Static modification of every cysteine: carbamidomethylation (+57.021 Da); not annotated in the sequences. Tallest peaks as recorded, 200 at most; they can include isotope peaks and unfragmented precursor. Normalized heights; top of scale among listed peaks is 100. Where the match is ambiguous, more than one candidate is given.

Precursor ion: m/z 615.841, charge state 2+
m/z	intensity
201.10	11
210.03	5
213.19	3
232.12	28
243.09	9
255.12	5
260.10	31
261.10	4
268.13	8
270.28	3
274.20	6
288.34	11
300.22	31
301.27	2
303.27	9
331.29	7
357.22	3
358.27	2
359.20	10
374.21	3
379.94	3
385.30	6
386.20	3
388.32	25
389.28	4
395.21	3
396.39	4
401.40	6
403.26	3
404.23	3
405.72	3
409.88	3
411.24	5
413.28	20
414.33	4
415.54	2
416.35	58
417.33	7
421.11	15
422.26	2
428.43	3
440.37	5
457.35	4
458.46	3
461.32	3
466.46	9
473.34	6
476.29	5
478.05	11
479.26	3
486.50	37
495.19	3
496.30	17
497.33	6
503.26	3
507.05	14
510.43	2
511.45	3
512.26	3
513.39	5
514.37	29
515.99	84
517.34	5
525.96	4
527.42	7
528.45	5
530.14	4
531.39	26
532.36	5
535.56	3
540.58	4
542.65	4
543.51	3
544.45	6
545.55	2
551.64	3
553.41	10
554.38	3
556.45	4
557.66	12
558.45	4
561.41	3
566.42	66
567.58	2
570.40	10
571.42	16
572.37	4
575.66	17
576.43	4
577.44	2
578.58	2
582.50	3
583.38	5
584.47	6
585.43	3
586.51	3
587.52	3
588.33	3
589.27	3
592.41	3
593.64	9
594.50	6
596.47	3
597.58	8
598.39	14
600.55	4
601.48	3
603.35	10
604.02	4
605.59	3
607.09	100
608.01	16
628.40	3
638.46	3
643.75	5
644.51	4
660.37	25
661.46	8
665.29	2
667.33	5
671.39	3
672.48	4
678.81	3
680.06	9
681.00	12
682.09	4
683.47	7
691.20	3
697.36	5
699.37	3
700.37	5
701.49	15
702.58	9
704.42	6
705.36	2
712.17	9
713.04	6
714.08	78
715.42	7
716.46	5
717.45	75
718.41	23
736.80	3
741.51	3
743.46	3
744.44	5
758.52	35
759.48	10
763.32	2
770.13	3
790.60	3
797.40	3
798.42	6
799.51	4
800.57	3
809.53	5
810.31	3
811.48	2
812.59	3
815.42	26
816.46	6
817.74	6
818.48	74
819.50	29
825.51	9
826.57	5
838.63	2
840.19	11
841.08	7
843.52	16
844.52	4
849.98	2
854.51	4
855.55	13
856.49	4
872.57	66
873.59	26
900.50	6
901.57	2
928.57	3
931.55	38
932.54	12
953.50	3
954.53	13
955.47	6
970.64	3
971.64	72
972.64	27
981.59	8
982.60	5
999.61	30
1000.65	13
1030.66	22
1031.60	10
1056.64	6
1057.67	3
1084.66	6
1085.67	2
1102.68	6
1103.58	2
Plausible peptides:
1. TVVITGGSQGVGR	99%
Calculated monoisotopic mass: 1229.6728 Da | Intensity explained: 40% | Protein: Uncharacterized protein (CHLRE_14g610501v5, A0A2K3CX72) | Organism: Chlamydomonas reinhardtii | Order not fixed by the main ion series: T1-V2
Peak labels:
201.10,b2
232.12,y2
300.22,b3
331.29,y3
359.20,y8²⁺
385.30,a4
388.32,y4
389.28,y4 isotope
413.28,b4
414.33,b4 isotope
466.46,y10²⁺
496.30,b5-H2O
497.33,b5-H2O isotope
514.37,b5
515.99,y11²⁺
553.41,b6-H2O
554.38,b6-H2O isotope
571.42,b6
572.37,b6 isotope
603.35,y6
607.09,precursor-H2O²⁺
628.40,b7
660.37,y7
661.46,y7 isotope
699.37,y8-H2O
715.42,b8
717.45,y8
718.41,y8 isotope
818.48,y9
819.50,y9 isotope
825.51,b9-H2O
843.52,b9
844.52,b9 isotope
900.50,b10
901.57,b10 isotope
931.55,y10
932.54,y10 isotope
981.59,b11-H2O
999.61,b11
1000.65,b11 isotope
1030.66,y11
1031.60,y11 isotope
1056.64,b12
1057.67,b12 isotope

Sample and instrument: The biological source of the sample is Chlamydomonas reinhardtii. Proteolytic enzyme: trypsin. Low-resolution MS/MS; allow 0.5 m/z on fragment masses.